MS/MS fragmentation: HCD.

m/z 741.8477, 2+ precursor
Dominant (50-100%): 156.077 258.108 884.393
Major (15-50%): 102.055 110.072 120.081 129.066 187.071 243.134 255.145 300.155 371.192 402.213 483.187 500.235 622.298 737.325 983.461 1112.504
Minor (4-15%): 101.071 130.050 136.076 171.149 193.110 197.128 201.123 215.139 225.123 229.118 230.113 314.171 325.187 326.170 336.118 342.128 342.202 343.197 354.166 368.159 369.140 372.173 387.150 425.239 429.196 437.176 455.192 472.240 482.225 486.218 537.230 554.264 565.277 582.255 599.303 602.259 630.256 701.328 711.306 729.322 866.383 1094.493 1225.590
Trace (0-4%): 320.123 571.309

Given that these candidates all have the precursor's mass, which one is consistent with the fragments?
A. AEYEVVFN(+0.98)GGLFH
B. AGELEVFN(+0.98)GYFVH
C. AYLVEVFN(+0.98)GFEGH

(B)

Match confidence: firm, 99%
Ion assignments: 101.07 a2, 102.06 immonium E, 110.07 immonium H, 120.08 immonium F, 129.07 b2, 136.08 immonium Y, 156.08 y1, 187.07 int. GE, 201.12 int. EV-CO, 215.14 int. EL-CO, 225.12 int. EL-H2O, 229.12 int. EV, 230.11 a3, 243.13 int. EL, 255.15 y2, 258.11 b3, 300.16 int. GEL, 320.12 int. FN(+0.98)G, 336.12 int. N(+0.98)GY, 342.20 int. LEV, 343.20 a4, 368.16 int. GYF, 371.19 b4, 402.21 y3, 429.20 int. GELE, 472.24 a5, 482.23 b5-H2O, 483.19 int. FN(+0.98)GY, 500.24 b5, 565.28 y4, 571.31 a6, 599.30 b6, 622.30 y5, 737.33 y6, 884.39 y7, 983.46 y8, 1094.49 y9-H2O, 1112.50 y9, 1225.59 y10